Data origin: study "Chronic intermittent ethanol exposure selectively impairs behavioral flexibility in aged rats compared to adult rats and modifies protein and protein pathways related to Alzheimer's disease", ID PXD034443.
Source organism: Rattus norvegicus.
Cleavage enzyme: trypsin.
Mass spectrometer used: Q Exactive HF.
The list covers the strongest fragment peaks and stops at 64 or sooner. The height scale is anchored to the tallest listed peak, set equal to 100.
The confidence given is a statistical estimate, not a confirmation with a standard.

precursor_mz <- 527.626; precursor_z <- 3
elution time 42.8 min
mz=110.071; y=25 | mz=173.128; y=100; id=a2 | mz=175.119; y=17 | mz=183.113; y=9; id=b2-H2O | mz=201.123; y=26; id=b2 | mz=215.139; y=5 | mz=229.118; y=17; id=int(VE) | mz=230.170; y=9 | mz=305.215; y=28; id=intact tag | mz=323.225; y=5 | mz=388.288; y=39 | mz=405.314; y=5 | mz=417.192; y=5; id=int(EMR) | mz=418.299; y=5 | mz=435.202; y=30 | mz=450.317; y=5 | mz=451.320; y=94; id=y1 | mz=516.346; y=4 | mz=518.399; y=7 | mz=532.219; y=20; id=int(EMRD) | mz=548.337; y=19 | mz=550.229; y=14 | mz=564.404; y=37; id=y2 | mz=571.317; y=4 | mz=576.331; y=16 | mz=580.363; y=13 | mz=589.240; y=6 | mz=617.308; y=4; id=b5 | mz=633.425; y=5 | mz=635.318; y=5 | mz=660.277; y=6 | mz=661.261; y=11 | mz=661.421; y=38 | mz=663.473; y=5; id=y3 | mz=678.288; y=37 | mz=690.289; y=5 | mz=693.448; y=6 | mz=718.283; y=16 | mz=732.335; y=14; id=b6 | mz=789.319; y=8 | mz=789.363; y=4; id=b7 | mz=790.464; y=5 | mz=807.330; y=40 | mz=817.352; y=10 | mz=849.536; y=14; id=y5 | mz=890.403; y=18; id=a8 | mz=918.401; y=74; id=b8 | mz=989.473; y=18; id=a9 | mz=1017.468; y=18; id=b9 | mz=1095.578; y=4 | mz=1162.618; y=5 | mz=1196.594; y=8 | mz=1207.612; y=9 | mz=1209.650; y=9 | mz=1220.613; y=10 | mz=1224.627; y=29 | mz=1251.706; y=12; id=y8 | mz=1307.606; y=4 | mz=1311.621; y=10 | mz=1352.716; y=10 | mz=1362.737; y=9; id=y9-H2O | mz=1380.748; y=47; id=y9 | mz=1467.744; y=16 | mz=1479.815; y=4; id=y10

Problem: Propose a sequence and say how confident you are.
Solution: TVEMRDGEVIK[TMTpro] (99%)

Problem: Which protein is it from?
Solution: Glial fibrillary acidic protein (Gfap, P47819), residues 410 to 420.

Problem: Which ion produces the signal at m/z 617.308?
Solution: m/z 617.308 is labelled b5, which refers to the first 5 residues (TVEMR), charge 1+.

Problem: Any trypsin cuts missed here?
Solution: Missed sites: 1, after R5.